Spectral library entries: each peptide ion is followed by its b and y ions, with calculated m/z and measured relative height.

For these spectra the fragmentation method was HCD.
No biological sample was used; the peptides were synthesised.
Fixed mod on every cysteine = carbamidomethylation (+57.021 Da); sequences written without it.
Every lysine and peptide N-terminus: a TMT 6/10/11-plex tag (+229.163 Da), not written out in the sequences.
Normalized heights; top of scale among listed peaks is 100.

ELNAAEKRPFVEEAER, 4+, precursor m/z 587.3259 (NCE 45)
#1 175.12 | 100 y1
#2 304.16 | 4 y2
#3 359.21 | 31 b1
#4 375.20 | 20 y3
#5 457.61 | 2 b8+++
#6 472.30 | 18 b2
#7 504.24 | 16 y4
#8 538.98 | 2 b10+++
#9 566.79 | 2 y9++
#10 586.34 | 36 b3
#11 607.86 | 5 b7++
#12 615.02 | 7 b12+++
#13 633.28 | 17 y5
#14 657.38 | 23 b4
#15 658.03 | 6 b13+++
#16 724.73 | 4 b15+++
#17 728.41 | 12 b5
#18 732.35 | 18 y6
#19 857.46 | 10 b6
#20 879.42 | 12 y7
#21 976.47 | 47 y8
#22 986.55 | 6 b13++
#23 994.54 | 5 y15++

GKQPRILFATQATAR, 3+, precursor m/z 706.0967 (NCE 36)
#1 175.12 | 100 y1
#2 246.16 | 11 y2
#3 386.76 | 12 b3++
#4 418.24 | 4 y4
#5 513.33 | 25 b5++
#6 546.30 | 5 y5
#7 626.42 | 6 b7++
#8 647.35 | 8 y6
#9 672.89 | 19 y12++
#10 699.95 | 7 b8++
#11 718.38 | 12 y7
#12 735.47 | 12 b9++
#13 736.92 | 5 y13++
#14 772.51 | 18 b3
#15 786.00 | 21 b10++
#16 850.02 | 49 b11++
#17 865.45 | 16 y8
#18 885.54 | 31 b12++
#19 936.07 | 30 b13++
#20 971.59 | 74 b14++
#21 978.54 | 16 y9
#22 1091.62 | 17 y10

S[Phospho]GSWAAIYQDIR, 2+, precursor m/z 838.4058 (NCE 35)
#1 175.12 | 18 y1
#2 288.20 | 100 y2
#3 397.17 | 8 b1
#4 403.23 | 2 y3
#5 531.29 | 2 y4
#6 541.22 | 2 b3
#7 694.35 | 5 y5
#8 727.30 | 1 b4
#9 807.44 | 4 y6
#10 869.38 | 8 b6
#11 878.47 | 5 y7
#12 949.51 | 7 y8
#13 982.46 | 6 b7
#14 1135.59 | 3 y9
#15 1145.52 | 3 b8
#16 1222.62 | 2 y10
#17 1279.64 | 9 y11
#18 1388.61 | 4 b10

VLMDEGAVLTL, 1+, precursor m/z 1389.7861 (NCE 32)
#1 329.24 | 33 b1
#2 442.32 | 34 b2
#3 573.36 | 22 b3
#4 688.39 | 66 b4
#5 817.43 | 32 b5
#6 874.45 | 40 b6
#7 945.49 | 100 b7
#8 1044.56 | 79 b8
#9 1157.64 | 35 b9
#10 1258.69 | 10 b10

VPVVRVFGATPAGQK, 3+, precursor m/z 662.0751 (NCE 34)
#1 329.24 | 99 b1
#2 365.23 | 25 y5++
#3 376.28 | 24 y1
#4 390.77 | 12 b5++
#5 415.75 | 5 y6++
#6 440.30 | 2 b6++
#7 504.33 | 5 y2
#8 513.84 | 2 b7++
#9 525.36 | 7 b3
#10 542.35 | 3 b8++
#11 561.36 | 16 y3
#12 577.87 | 6 b9++
#13 624.43 | 3 b4
#14 628.39 | 17 b10++
#15 632.39 | 9 y4
#16 680.90 | 1 y11++
#17 712.43 | 5 b12++
#18 729.45 | 31 y5
#19 740.95 | 2 b13++
#20 779.97 | 2 y13++
#21 804.97 | 3 b14++
#22 828.49 | 100 y14++
#23 830.49 | 5 y6
#24 901.53 | 1 y7
#25 958.55 | 3 y8
#26 1105.62 | 2 y9
#27 1204.69 | 1 y10
#28 1255.77 | 2 b10

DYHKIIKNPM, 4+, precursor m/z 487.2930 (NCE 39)
#1 150.06 | 3 y1
#2 247.11 | 61 y2
#3 323.16 | 93 b3++
#4 334.86 | 100 b4+++
#5 345.20 | 67 b1
#6 361.15 | 2 y3
#7 372.56 | 22 b5+++
#8 410.25 | 2 b6+++
#9 501.79 | 61 b4++
#10 508.26 | 48 b2
#11 529.34 | 17 b7+++
#12 567.35 | 25 b8+++
#13 614.88 | 6 b6++
#14 645.32 | 4 b3
#15 651.42 | 2 y7++
#16 718.41 | 6 y4
#17 831.50 | 3 y5

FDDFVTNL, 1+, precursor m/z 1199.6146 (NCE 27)
#1 347.19 | 1 y3
#2 377.24 | 12 b1
#3 492.27 | 34 b2
#4 607.29 | 90 b3
#5 754.36 | 61 b4
#6 853.43 | 100 b5
#7 954.48 | 37 b6
#8 1068.52 | 33 b7

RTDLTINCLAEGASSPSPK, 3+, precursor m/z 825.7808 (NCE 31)
#1 237.17 | 5 y2++
#2 280.68 | 2 y3++
#3 301.68 | 6 b3++
#4 329.21 | 17 y4++
#5 372.73 | 6 y5++
#6 376.28 | 27 y1
#7 386.27 | 3 b1
#8 465.28 | 4 b6++
#9 473.33 | 59 y2
#10 522.31 | 6 b7++
#11 544.79 | 2 y9++
#12 560.36 | 12 y3
#13 580.31 | 3 y10++
#14 602.32 | 44 b8++
#15 636.85 | 2 y11++
#16 657.41 | 100 y4
#17 658.86 | 38 b9++
#18 694.38 | 55 b10++
#19 715.43 | 3 b4
#20 744.45 | 34 y5
#21 758.90 | 65 b11++
#22 787.41 | 58 b12++
#23 822.93 | 56 b13++
#24 830.43 | 10 y14++
#25 831.48 | 48 y6
#26 866.45 | 46 b14++
#27 902.51 | 15 y7
#28 909.96 | 32 b15++
#29 929.56 | 10 b6
#30 959.54 | 34 y8
#31 1043.60 | 11 b7
#32 1088.58 | 23 y9
#33 1159.62 | 61 y10
#34 1203.64 | 5 b8
#35 1272.70 | 5 y11
#36 1316.72 | 5 b9
#37 1387.76 | 6 b10
#38 1516.80 | 4 b11

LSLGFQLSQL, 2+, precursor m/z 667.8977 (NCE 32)
#1 132.10 | 3 y1
#2 260.16 | 18 y2
#3 343.25 | 7 b1
#4 347.19 | 12 y3
#5 430.29 | 8 b2
#6 460.28 | 2 y4
#7 543.37 | 18 b3
#8 600.39 | 75 b4
#9 747.46 | 49 b5
#10 875.52 | 100 b6
#11 988.60 | 33 b7
#12 1075.63 | 19 b8
#13 1203.69 | 1 b9